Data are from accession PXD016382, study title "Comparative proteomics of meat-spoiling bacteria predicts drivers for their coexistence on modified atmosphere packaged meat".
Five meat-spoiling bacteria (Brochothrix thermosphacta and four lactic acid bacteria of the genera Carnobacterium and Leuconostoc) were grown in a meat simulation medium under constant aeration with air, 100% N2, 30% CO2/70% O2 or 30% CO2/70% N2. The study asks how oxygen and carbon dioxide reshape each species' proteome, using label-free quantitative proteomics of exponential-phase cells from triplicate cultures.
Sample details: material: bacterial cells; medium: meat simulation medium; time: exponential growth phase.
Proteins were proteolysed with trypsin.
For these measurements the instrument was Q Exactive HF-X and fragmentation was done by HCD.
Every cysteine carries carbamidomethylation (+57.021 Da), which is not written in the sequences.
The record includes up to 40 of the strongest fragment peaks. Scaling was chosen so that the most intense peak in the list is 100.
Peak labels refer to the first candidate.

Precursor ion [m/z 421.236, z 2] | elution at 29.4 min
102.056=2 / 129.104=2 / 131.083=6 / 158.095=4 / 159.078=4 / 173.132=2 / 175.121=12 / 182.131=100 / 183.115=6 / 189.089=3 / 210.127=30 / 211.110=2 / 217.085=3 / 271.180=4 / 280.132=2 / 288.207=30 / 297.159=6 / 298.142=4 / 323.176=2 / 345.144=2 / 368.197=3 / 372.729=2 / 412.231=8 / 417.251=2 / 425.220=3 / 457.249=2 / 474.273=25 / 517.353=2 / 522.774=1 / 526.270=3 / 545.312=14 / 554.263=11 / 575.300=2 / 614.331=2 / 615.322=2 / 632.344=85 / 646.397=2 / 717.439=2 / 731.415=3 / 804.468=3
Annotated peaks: none made
Peptide: unassigned